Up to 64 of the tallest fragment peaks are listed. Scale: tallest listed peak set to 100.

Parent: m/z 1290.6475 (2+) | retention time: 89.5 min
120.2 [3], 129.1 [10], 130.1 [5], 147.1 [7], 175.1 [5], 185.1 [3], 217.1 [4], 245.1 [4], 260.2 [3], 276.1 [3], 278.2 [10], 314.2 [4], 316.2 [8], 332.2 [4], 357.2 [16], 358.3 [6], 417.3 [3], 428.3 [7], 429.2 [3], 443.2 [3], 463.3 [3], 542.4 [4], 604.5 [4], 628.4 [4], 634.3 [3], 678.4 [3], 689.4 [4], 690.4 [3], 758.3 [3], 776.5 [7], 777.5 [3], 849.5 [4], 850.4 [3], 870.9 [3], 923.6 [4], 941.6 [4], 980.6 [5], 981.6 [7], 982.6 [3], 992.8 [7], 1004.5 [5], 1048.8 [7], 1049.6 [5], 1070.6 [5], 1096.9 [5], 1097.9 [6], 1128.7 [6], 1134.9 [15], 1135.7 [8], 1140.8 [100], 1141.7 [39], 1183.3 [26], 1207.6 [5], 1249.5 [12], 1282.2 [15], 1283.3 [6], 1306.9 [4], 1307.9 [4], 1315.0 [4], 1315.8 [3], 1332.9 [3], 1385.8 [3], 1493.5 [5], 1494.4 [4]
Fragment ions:
  147.1 y1 +K
  260.2 y2 +L
  357.2 y3 +P
  428.3 y4 +A
  542.4 y5 +N
  689.4 y6 +F
  776.5 y7 +S
  923.6 y8 +F
  980.6 y9 +G
  678.4 b6
  849.5 b8 +GN
  129.1 y1-H2O
  443.2 b4-NH3
  120.2 immonium F
  358.3 y3 M+1
  429.2 y4 M+1
  777.5 y7 M+1
First choice: SKPFAFGNSSATGSLFGFSFNAPLK picked at isotope +1, 0.15; SKPFAFGN[+0.9840]SSATGSLFGFSFNAPLK, 0.15
Neutral mass: 2579.280 Da (M+1 peak)

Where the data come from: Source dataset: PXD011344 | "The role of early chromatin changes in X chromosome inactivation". Derived from Mus musculus. The study examines the order of chromatin and transcription changes during X chromosome loss of activity, induced by doxycycline-driven Xist expression in female mouse embryonic stem cells. To find HDAC3 interaction partners, anti-FLAG immunoprecipitations from endogenously 3xFLAG-tagged HDAC3 cells were compared with untagged parental cells by label-free mass spectrometry, in five replicates each. Proteins were cut into peptides with trypsin. Precursors were fragmented using HCD; instrument: Orbitrap Fusion. The fragment scans are low resolution (about ±0.5 m/z).